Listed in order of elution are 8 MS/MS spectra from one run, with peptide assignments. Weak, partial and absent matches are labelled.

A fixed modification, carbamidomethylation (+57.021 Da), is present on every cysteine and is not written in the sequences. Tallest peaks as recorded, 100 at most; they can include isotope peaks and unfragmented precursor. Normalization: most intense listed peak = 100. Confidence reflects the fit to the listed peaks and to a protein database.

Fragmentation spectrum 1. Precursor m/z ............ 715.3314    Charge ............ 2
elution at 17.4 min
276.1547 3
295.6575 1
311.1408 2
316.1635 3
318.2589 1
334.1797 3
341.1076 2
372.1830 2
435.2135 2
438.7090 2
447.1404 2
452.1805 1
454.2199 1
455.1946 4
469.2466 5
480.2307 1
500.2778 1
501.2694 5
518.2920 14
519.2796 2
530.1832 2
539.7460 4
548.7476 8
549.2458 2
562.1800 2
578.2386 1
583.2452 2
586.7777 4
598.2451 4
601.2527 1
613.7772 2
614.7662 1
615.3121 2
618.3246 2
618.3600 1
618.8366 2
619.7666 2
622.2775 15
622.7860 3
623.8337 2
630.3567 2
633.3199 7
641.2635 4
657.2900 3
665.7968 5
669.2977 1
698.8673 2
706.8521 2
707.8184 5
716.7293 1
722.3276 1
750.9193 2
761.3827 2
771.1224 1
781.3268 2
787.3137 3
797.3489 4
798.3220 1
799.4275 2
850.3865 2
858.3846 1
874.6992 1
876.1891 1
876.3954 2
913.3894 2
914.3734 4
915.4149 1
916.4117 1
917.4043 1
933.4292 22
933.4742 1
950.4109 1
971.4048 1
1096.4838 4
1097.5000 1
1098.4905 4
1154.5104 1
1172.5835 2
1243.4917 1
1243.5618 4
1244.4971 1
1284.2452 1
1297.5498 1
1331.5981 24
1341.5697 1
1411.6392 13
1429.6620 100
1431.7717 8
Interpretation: VSFYGNEN(deam)NKEK - high; VSFYGNENN(deam)KEK - very low
Share of listed intensity explained: 59% | Cleavages seen: 8 of 11
Identified fragments under the best match: 1429.66 = p, 933.43 = y8, 622.28 = y10++, 518.29 = y4, 548.75 = y9++, 633.32 = y5, 665.80 = y11++, 501.27 = y4-NH3, 797.35 = b7, 455.19 = SFYG internal, 1096.48 = y9, 1243.56 = y10, 539.75 = y9-H2O++, 657.29 = y11-NH3++, 316.16 = b3-H2O, 276.15 = y2, 334.18 = b3, 615.31 = y5-H2O, 438.71 = y7++, 613.78 = y10-NH3++, 876.40 = y7, 549.25 = y9++ 13C, 915.41 = y8-H2O, 858.38 = y7-H2O, 1154.51 = b10, 916.41 = y8-H2O 13C, 500.28 = y4-H2O

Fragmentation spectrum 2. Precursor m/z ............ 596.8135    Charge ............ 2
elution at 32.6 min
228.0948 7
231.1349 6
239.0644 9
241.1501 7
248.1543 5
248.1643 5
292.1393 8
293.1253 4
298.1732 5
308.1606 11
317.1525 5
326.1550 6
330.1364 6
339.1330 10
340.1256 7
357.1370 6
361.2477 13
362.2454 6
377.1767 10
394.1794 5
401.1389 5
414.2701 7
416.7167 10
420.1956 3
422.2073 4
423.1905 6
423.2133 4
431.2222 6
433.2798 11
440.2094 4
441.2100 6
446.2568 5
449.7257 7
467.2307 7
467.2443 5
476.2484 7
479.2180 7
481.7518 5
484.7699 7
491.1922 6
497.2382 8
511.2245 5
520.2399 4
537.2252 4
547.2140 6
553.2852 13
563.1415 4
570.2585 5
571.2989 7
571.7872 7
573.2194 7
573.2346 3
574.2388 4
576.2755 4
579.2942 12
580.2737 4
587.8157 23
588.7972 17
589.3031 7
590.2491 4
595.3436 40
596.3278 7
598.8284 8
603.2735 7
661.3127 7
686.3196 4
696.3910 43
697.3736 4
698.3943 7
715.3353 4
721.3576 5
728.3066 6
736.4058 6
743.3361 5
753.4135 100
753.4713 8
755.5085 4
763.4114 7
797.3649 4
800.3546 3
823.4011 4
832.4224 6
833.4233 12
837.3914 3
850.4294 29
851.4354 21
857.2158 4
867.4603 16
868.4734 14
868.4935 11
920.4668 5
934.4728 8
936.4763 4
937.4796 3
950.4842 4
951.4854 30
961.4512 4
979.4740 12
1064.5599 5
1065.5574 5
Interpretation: EIT(-h2o)NGTYALTK - low; E(-h2o)ITNGTYALTK - very low
Identified fragments under the best match: 753.41 = y7, 696.39 = y6, 850.43 = y8-NH3, 587.82 = p-H2O++, 851.44 = y8-NH3 13C, 867.46 = y8, 361.25 = y3, 308.16 = b3-H2O, 497.24 = b5, 467.23 = y9-NH3++, 414.27 = y4-H2O, 479.22 = b5-H2O, 231.13 = y2-NH3, 423.19 = b4-NH3, 248.16 = y2, 298.17 = y5++, 743.34 = b7-H2O, 422.21 = b4-H2O, 950.48 = y9, 580.27 = b6-H2O, 440.21 = b4

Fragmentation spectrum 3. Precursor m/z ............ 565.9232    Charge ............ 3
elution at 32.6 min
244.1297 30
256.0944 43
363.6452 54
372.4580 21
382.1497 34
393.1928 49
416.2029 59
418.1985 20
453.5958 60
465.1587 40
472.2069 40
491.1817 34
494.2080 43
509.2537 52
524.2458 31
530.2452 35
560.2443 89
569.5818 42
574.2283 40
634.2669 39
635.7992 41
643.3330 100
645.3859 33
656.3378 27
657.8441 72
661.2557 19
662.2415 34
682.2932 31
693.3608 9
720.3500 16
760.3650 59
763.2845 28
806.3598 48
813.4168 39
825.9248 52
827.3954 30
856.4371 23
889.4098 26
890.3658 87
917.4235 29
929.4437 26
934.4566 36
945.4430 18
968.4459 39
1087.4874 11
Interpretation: HN(deam)GTYSTQYLHMSR - high
Share of listed intensity explained: 30% | Cleavages seen: 7 of 13
Identified fragments: 643.33 = y5, 560.24 = p-NH3+++, 890.37 = b8, 509.25 = y8-H2O++, 393.19 = y3, 574.23 = b5, 934.46 = y7, 530.25 = y4, 917.42 = y7-NH3, 661.26 = b6

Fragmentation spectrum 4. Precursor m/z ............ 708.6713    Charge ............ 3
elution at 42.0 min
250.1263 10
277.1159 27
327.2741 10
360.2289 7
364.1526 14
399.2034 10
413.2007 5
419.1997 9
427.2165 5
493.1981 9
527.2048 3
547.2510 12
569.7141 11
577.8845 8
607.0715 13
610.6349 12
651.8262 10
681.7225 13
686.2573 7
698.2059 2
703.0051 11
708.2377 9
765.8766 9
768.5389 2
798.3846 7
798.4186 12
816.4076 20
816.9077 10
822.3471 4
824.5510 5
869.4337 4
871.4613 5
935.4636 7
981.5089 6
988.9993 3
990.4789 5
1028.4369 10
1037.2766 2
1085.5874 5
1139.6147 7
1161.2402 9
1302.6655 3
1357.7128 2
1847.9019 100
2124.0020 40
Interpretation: FESETIDYGTIAHNADGKR - high
Share of listed intensity explained: 57% | Cleavages seen: 8 of 18
Identified fragments: 1847.90 = y17, 2124.00 = p, 277.12 = b2, 816.41 = y15++, 364.15 = b3, 703.01 = p-NH3+++, 816.91 = y15++ 13C, 399.20 = y7++, 651.83 = y12++, 765.88 = y14++, 493.20 = b4, 360.23 = y3, 981.51 = y9, 822.35 = b7, 1302.67 = y12

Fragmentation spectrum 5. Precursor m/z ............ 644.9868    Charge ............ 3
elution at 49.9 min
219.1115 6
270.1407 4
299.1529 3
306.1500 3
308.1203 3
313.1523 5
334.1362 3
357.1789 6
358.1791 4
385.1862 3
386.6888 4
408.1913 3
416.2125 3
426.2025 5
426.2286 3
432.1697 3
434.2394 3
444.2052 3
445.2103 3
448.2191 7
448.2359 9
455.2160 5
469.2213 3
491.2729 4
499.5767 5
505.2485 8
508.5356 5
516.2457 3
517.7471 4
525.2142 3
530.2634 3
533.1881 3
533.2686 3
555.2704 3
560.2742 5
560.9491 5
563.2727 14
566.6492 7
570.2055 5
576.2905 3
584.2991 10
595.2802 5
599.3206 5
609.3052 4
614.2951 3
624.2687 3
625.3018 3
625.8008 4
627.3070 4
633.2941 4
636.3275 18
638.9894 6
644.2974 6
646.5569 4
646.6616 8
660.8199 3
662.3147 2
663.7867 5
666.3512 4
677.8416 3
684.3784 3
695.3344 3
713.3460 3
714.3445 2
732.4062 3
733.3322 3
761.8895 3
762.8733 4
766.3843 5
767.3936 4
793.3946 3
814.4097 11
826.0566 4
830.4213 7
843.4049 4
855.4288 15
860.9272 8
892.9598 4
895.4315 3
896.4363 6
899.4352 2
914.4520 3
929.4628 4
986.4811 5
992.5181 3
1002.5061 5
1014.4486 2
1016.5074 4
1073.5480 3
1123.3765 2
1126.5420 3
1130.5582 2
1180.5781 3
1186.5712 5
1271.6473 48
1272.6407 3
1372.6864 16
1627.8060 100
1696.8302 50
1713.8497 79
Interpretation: AFSPTGTPTAFGNVHSVDK - very high
Share of listed intensity explained: 44% | Cleavages seen: 9 of 18
Identified fragments: 1627.81 = y16, 1696.83 = y17-H2O, 1271.65 = y12, 636.33 = y12++, 1372.69 = y13, 855.43 = y8, 814.41 = y16++, 448.24 = y4, 357.18 = PTGT internal, 638.99 = p-H2O+++, 219.11 = b2, 1002.51 = y9, 627.31 = y12-H2O++, 666.35 = y6-H2O, 385.19 = b4-H2O, 677.84 = y13-H2O++, 684.38 = y6, 306.15 = b3, 1272.64 = y12 13C, 1073.55 = y10, 662.31 = b7

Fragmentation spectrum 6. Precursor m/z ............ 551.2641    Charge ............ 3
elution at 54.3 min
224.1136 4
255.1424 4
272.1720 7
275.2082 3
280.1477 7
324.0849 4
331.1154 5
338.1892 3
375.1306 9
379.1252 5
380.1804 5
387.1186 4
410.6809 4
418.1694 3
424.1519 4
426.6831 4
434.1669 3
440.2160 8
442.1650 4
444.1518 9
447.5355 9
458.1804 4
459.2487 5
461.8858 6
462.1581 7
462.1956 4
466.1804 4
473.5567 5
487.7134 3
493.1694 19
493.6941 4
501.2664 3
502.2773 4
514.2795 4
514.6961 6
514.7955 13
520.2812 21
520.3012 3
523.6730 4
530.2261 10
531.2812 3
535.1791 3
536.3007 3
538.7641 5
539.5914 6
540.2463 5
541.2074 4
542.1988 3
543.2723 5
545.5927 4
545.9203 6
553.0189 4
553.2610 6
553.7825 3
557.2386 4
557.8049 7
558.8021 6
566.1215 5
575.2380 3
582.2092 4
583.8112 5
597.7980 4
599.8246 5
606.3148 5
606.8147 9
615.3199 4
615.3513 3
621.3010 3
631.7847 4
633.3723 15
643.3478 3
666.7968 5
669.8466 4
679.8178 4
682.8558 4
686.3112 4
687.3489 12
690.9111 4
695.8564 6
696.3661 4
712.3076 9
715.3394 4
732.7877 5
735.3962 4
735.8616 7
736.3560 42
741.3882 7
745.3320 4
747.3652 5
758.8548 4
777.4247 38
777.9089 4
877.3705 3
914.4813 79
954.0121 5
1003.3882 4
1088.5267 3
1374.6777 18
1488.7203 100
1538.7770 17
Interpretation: YDYNS(-h2o)IHGSIFTPR - low; YD(-h2o)YNSIHGSIFTPR - very low
Identified fragments under the best match: 1488.72 = y13, 914.48 = y8, 736.36 = y13-NH3++, 777.42 = y7, 520.28 = y4, 633.37 = y5, 687.35 = y12++, 272.17 = y2, 735.86 = y13-H2O++, 462.16 = DYNS(-h2o) internal, 255.14 = y2-NH3, 631.78 = b11-NH3++, 424.15 = b3-H2O, 502.28 = y4-H2O, 514.28 = y9++, 442.17 = b3, 458.18 = b8-NH3++, 545.59 = p-NH3+++, 615.35 = y5-H2O

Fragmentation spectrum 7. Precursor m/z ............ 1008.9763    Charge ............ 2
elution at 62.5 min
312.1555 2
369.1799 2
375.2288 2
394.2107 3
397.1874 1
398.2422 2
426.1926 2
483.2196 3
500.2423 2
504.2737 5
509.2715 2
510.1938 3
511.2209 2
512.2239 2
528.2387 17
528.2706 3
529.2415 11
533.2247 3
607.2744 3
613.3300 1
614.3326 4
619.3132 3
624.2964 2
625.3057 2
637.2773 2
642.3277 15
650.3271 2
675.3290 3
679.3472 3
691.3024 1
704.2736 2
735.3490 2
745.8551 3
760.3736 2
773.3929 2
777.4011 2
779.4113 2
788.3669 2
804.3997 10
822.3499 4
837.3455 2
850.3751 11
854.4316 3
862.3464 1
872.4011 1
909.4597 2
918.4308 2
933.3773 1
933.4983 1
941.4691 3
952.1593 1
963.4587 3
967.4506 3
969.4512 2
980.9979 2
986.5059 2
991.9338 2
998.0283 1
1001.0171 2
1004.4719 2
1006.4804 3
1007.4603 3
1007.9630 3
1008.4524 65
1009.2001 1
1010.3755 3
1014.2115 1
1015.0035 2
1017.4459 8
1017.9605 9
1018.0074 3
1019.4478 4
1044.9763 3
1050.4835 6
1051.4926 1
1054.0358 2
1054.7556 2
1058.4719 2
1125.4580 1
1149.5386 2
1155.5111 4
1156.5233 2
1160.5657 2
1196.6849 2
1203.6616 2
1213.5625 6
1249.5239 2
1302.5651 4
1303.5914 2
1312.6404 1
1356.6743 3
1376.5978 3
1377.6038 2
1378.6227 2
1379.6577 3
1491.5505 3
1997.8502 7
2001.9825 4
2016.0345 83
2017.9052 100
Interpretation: NENGLIYYSLN(deam)GSSEEVK - high
Share of listed intensity explained: 17% | Cleavages seen: 9 of 17
Identified fragments: 528.24 = b5, 529.24 = b5 13C, 850.38 = y8, 804.40 = b7, 1213.56 = y11, 1050.48 = y10, 504.27 = y4, 963.46 = y9, 1376.60 = y12, 607.27 = y11++, 967.45 = b8, 511.22 = b5-NH3, 735.35 = y7, 500.24 = a5, 1377.60 = y12 13C, 624.30 = b6-NH3, 1149.54 = b10-H2O, 512.22 = b5-NH3 13C, 375.23 = y3, 1051.49 = y10 13C

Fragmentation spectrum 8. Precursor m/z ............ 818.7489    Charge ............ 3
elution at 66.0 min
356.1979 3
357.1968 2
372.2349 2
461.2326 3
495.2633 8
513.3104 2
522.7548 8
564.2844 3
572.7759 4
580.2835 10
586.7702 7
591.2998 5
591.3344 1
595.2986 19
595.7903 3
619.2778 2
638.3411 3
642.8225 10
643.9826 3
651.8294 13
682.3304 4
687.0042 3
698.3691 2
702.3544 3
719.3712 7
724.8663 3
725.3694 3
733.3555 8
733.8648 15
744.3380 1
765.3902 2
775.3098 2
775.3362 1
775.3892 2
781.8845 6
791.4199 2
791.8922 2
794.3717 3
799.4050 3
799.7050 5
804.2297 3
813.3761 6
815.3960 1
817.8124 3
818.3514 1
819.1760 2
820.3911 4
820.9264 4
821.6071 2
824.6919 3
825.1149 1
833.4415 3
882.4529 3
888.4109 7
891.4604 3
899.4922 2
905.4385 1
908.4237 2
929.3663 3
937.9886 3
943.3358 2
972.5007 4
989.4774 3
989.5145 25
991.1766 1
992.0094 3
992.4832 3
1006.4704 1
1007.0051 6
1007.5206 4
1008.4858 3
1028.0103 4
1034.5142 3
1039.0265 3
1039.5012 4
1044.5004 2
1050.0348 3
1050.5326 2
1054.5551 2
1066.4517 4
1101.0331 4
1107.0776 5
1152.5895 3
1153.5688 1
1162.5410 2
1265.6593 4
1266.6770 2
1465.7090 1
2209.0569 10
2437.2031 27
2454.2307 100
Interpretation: QNLSHPDLHFIYPTVTTEDVK - low; QNISHPDLHFIYPTVTTEDVK - low
Identified fragments under the best match: 2454.23 = p, 989.51 = y9, 595.30 = b10++, 651.83 = b11++, 580.28 = b5, 2209.06 = b19, 642.82 = b11-H2O++, 733.36 = b12++, 495.26 = y9++, 586.77 = b10-NH3++, 888.41 = b8-NH3, 781.88 = b13++, 591.30 = y5, 1265.66 = y11, 972.50 = y9-NH3, 1050.03 = y18++, 1152.59 = y10, 725.37 = b12-NH3++ 13C, 937.99 = y16++, 356.20 = b3, 724.87 = b12-NH3++, 791.42 = y7, 1050.53 = y18++ 13C, 698.37 = y12-NH3++, 775.39 = y13++, 1465.71 = b12, 775.34 = b7-NH3, 905.44 = b8

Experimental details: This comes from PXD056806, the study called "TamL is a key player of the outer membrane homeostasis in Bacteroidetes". This one is from Flavobacterium johnsoniae. Experimental condition: medium: CYE medium. Proteins were proteolysed with trypsin. Instrument | timsTOF Pro.